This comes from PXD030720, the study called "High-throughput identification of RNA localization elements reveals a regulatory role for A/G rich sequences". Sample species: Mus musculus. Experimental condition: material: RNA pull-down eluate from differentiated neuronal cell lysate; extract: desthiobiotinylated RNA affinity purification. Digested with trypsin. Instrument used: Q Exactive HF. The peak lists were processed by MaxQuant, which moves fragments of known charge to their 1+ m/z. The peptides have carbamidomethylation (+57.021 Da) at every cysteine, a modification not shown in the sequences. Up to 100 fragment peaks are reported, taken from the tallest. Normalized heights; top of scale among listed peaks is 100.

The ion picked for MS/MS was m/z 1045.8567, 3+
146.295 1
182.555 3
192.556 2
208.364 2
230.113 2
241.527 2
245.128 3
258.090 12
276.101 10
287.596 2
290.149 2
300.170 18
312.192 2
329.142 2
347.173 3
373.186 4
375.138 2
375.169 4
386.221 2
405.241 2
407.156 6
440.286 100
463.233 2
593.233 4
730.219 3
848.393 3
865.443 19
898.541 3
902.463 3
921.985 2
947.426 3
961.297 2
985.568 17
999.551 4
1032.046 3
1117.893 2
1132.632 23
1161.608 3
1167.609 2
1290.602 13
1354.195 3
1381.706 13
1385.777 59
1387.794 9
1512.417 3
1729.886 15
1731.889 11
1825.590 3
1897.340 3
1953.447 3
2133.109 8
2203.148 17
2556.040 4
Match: GSMVGPFQEAAFALPVSGM[Oxidation]DKPVFTDPPVK, probability 0.60
Explained peaks:
* 440.286 = y4
* 999.551 = y9
* 1729.886 = y16
* 865.443 = y16++
* 921.985 = y17++ +L
* 2203.148 = y21
* 276.101 = b3 +GSM
* 375.169 = b4 +V
* 258.090 = b3-H2O
* 347.173 = a4
* 245.128 = int. PF
* 290.149 = int. AAF
* 329.142 = int. QEA
* 373.186 = int. PFQ